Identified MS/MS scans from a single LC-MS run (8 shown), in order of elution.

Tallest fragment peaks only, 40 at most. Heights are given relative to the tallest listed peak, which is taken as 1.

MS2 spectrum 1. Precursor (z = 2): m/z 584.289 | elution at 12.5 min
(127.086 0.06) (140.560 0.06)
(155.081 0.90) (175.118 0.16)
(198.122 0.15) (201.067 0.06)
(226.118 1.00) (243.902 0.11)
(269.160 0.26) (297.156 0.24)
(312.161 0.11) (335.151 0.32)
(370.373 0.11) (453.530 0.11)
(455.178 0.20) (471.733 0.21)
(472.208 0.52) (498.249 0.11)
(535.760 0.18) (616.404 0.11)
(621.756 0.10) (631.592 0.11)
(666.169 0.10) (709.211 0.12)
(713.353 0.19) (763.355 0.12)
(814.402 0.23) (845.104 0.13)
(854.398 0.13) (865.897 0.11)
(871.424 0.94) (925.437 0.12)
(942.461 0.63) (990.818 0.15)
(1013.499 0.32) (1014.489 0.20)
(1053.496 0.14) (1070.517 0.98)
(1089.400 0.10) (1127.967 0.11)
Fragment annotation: 127.086 (a2) | 155.081 (b2) | 175.118 (y1) | 198.122 (a3) | 226.118 (b3) | 269.160 (a4) | 297.156 (b4) | 335.151 (y2) | 455.178 (y3-NH3) | 471.733 (y8++) | 472.208 (y3) | 498.249 (y9-H2O++) | 535.760 (y10++) | 713.353 (y5) | 814.402 (y6) | 854.398 (y7-NH3) | 871.424 (y7) | 925.437 (y8-NH3) | 942.461 (y8) | 1013.499 (y9) | 1053.496 (y10-NH3) | 1070.517 (y10)
Peptide candidates:
1. PGAAGTQLHC(+57.02)R [high]
Calculated mass: 1166.5615 Da
Bonds covered: 9 of 10
Order not shown by the fragments: Q7-L8

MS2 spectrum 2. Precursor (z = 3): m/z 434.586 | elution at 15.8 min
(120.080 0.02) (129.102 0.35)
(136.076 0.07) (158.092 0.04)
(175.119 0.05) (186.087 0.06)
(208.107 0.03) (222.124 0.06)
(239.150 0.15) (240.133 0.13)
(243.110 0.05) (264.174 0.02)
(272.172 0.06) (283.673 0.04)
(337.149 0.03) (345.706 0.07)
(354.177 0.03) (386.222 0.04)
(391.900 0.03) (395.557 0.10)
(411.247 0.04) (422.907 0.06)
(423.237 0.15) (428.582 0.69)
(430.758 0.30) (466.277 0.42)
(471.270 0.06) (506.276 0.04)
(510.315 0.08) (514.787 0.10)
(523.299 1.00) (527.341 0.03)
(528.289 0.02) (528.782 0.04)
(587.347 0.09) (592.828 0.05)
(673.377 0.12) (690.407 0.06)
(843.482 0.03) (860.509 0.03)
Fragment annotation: 120.080 (b2-H2O++) | 136.076 (imm. Y) | 158.092 (y1-NH3) | 175.119 (y1) | 186.087 (int. NA) | 239.150 (b2-H2O) | 240.133 (b2-NH3) | 243.110 (int. NAG) | 264.174 (y4++) | 272.172 (y2) | 345.706 (y5++) | 354.177 (b3-NH3) | 391.900 (y10+++) | 411.247 (y3-NH3) | 428.582 (p-H2O+++) | 430.758 (y7++) | 466.277 (y8++) | 510.315 (y4-NH3) | 514.787 (y9-NH3++) | 523.299 (y9++) | 527.341 (y4) | 587.347 (y10++) | 673.377 (y5-NH3) | 690.407 (y5) | 843.482 (y7-NH3) | 860.509 (y7)
Peptide candidates:
1. QKNAGIYVRPR [high]
Calculated mass: 1300.7364 Da
Bonds covered: 8 of 10
Order not shown by the fragments: G5-I6, V8-R9

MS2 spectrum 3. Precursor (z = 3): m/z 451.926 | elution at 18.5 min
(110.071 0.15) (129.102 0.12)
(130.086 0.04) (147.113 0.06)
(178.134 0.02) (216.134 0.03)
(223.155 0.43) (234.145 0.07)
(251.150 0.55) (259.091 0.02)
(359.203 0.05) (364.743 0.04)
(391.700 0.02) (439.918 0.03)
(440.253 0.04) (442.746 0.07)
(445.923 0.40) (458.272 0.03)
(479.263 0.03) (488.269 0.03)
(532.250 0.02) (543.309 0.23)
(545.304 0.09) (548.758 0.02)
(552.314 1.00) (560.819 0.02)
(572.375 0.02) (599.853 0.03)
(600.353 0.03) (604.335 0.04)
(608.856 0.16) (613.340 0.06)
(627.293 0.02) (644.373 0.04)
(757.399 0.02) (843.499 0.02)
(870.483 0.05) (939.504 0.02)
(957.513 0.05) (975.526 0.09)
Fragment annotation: 110.071 (imm. H) | 129.102 (y1-H2O) | 130.086 (y1-NH3) | 147.113 (y1) | 216.134 (y2-H2O) | 223.155 (a2) | 234.145 (y2) | 251.150 (b2) | 364.743 (y6++) | 391.700 (b6++) | 445.923 (p-H2O+++) | 532.250 (int. PYDR) | 543.309 (y9-H2O++) | 552.314 (y9++) | 560.819 (b9++) | 572.375 (y5) | 599.853 (y10-H2O++) | 600.353 (y10-H2O++ M+1) | 604.335 (b10++) | 608.856 (y10++) | 757.399 (int. PYDRPK) | 843.499 (y7)
Peptide candidates:
1. HLPYDRPKLSK [high]
Calculated mass: 1352.7565 Da
Bonds covered: 7 of 10
Order not shown by the fragments: P3-Y4, P7-L9

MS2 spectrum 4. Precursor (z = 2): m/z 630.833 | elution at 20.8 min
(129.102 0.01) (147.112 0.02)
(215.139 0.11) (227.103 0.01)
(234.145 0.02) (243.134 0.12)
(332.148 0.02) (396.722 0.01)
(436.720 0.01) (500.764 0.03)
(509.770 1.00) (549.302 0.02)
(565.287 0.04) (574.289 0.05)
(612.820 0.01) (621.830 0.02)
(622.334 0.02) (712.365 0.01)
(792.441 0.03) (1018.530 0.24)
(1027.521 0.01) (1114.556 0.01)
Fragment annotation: 129.102 (y1-H2O) | 147.112 (y1) | 215.139 (a2) | 227.103 (int. EP) | 234.145 (y2) | 243.134 (b2) | 396.722 (y7++) | 500.764 (y9-H2O++) | 509.770 (y9++) | 549.302 (y5) | 565.287 (y10-H2O++) | 574.289 (y10++) | 621.830 (p-H2O++) | 622.334 (p-H2O++ M+1) | 712.365 (b6) | 792.441 (y7) | 1018.530 (y9) | 1027.521 (b9) | 1114.556 (b10)
Peptide candidates:
1. LEPESRPAFSK [high]
Calculated mass: 1259.6510 Da
Bonds covered: 6 of 10
Order not shown by the fragments: P3-E4, S5-R6, P7-F9

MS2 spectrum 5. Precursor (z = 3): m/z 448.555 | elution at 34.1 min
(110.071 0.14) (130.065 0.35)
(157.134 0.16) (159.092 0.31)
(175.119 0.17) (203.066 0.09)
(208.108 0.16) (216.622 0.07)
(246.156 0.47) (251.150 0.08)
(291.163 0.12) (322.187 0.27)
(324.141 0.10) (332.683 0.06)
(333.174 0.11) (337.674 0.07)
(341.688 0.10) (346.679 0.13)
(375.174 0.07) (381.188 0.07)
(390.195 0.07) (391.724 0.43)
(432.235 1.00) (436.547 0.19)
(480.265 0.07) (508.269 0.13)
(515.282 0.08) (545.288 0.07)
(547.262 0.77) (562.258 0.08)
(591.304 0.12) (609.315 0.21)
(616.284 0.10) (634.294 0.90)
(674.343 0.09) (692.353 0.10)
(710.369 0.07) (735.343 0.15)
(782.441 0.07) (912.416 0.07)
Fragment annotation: 110.071 (imm. H) | 157.134 (a2) | 159.092 (imm. W) | 175.119 (y1) | 203.066 (int. SD) | 208.108 (y3-NH3++) | 216.622 (y3++) | 246.156 (y2) | 251.150 (int. LH) | 322.187 (b3) | 346.679 (b6-H2O++) | 390.195 (b7-H2O++) | 432.235 (y3) | 508.269 (b4) | 547.262 (y4) | 591.304 (b5-H2O) | 609.315 (b5) | 616.284 (y5-H2O) | 634.294 (y5) | 692.353 (b6-H2O) | 710.369 (b6) | 735.343 (y6) | 912.416 (b8)
Peptide candidates:
1. ALHWTTSDWAR [high]
Calculated mass: 1342.6418 Da
Bonds covered: 8 of 10
Order not shown by the fragments: A1-H3

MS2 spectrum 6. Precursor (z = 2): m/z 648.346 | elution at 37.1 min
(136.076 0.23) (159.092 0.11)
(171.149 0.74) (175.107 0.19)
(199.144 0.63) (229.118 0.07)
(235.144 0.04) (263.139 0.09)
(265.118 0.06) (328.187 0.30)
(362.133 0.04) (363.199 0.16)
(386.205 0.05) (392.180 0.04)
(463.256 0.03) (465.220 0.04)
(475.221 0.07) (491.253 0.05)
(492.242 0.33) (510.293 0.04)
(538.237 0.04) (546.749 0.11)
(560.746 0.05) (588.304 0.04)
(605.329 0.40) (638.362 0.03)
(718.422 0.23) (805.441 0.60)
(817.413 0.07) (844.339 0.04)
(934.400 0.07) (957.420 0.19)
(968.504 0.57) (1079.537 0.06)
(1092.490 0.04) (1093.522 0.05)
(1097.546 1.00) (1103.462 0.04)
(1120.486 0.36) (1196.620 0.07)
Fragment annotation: 136.076 (imm. Y) | 171.149 (a2) | 199.144 (b2) | 229.118 (int. VE) | 328.187 (b3) | 363.199 (y3) | 392.180 (int. VEY) | 463.256 (a4) | 491.253 (b4) | 492.242 (y4) | 588.304 (y5-NH3) | 605.329 (y5) | 805.441 (y7) | 968.504 (y8) | 1079.537 (y9-H2O) | 1097.546 (y9) | 1196.620 (y10)
Peptide candidates:
1. VVEYSLLESTR [high]
Calculated mass: 1294.6769 Da
Bonds covered: 7 of 10
Order not shown by the fragments: S5-L6, S9-R11

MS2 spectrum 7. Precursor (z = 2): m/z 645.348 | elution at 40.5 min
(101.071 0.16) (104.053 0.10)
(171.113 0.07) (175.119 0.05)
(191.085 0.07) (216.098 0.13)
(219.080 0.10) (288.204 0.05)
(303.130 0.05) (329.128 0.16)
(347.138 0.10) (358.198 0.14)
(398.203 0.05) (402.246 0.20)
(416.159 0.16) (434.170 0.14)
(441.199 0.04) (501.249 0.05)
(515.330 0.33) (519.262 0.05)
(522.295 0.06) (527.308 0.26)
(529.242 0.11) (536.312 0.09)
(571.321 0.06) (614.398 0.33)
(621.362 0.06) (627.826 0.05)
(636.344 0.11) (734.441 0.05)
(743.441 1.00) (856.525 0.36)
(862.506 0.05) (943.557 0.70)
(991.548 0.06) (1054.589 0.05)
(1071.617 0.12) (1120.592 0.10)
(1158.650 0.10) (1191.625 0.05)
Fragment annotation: 101.071 (imm. Q) | 104.053 (imm. M) | 175.119 (y1) | 191.085 (a2) | 216.098 (int. SQ) | 219.080 (b2) | 288.204 (y2) | 303.130 (int. SQS) | 329.128 (b3-H2O) | 347.138 (b3) | 402.246 (y3) | 416.159 (b4-H2O) | 434.170 (b4) | 515.330 (y4) | 527.308 (y9-H2O++) | 529.242 (b5-H2O) | 536.312 (y9++) | 614.398 (y5) | 636.344 (p-H2O++) | 743.441 (y6) | 856.525 (y7) | 943.557 (y8) | 1054.589 (y9-NH3) | 1071.617 (y9) | 1158.650 (y10)
Peptide candidates:
1. MSQSIEVLNLR [high]
Calculated mass: 1288.6809 Da
Bonds covered: 10 of 10
Order not shown by the fragments: none

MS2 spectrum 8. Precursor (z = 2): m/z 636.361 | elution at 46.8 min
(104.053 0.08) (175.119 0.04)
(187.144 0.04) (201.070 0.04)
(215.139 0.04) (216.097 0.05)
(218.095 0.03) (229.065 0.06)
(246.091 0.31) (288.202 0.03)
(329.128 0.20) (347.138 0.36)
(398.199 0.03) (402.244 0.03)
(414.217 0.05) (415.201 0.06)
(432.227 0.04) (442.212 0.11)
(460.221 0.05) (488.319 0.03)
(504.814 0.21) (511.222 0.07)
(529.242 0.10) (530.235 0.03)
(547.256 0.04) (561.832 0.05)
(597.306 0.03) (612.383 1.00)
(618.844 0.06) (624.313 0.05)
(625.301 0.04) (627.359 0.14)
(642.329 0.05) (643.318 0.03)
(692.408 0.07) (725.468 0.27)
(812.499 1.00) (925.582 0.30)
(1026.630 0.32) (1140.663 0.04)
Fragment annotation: 104.053 (imm. M) | 175.119 (y1) | 187.144 (int. TL-CO) | 215.139 (int. TL) | 216.097 (int. NT) | 218.095 (a2) | 229.065 (b2-NH3) | 246.091 (b2) | 288.202 (y2) | 329.128 (b3-H2O) | 347.138 (b3) | 402.244 (y3) | 432.227 (a4) | 442.212 (b4-H2O) | 460.221 (b4) | 504.814 (y9-H2O++) | 529.242 (b5-H2O) | 547.256 (b5) | 561.832 (y10-H2O++) | 612.383 (y5) | 627.359 (p-H2O++) | 642.329 (b6-H2O) | 643.318 (b6-NH3) | 725.468 (y6) | 812.499 (y7) | 925.582 (y8) | 1026.630 (y9) | 1140.663 (y10)
Peptide candidates:
1. MNTLSLPLNIR [high]
Calculated mass: 1270.7067 Da
Bonds covered: 9 of 10
Order not shown by the fragments: P7-L8

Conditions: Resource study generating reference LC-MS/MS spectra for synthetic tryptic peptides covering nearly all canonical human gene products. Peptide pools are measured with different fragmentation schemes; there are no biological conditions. Sample details: run type: standard. Which fragmentation method? HCD. The sample consists of synthetic peptides.